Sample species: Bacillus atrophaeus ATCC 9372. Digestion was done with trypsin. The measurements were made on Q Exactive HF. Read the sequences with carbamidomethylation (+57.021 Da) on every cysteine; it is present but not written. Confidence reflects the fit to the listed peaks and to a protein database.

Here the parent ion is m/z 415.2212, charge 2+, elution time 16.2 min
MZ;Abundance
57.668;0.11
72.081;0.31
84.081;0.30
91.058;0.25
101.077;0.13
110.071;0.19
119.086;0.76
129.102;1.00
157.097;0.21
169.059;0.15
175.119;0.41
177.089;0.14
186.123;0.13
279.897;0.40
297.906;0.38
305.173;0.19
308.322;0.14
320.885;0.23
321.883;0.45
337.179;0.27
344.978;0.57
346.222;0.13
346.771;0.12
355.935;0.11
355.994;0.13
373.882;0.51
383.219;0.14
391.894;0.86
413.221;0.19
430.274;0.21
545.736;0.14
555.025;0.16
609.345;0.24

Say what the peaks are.
175.119 is y1 | 413.221 is y3 | 337.179 is y5^2 | 157.097 is b2 | 609.345 is y5-CH4SO | 129.102 is a2 | 383.219 is precursor-CH4SO^2 | 72.081 is immonium V | 110.071 is immonium H

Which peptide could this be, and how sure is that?
GVM[Oxidation]LTHR
Match probability: 0.85

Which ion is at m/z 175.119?
m/z 175.119: y1, the last residue (R), charge 1+.

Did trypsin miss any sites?
No, none.

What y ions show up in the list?
y1, y3 and y5.